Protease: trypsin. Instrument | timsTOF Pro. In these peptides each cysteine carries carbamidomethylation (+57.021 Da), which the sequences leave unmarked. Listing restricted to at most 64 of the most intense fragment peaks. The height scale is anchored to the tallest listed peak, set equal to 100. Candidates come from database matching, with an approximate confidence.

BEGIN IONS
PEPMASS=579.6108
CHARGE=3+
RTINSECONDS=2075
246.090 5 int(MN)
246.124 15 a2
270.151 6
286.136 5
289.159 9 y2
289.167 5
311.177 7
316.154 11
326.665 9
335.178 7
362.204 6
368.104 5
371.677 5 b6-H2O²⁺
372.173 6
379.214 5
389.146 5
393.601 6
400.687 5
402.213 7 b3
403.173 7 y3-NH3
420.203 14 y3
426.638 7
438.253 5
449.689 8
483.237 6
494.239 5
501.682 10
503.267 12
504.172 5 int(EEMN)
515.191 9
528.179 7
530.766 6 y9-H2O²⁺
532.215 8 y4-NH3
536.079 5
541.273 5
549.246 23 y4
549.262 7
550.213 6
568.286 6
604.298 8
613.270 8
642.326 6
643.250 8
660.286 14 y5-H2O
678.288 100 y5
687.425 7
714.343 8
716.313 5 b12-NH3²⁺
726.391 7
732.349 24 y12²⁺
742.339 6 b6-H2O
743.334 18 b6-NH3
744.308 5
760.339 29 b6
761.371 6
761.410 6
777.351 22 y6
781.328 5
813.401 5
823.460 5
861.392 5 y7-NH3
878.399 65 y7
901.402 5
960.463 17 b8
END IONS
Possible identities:
#1 CLKPCTVTVEEMNR (0.99)
Formula: C70H121N21O24S3; Monoisotopic mass: 1735.8055 Da; Cleavages seen: 9 of 13; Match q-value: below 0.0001; Order not fixed by the main ion series: C1-L2, P4-T6, N13-R14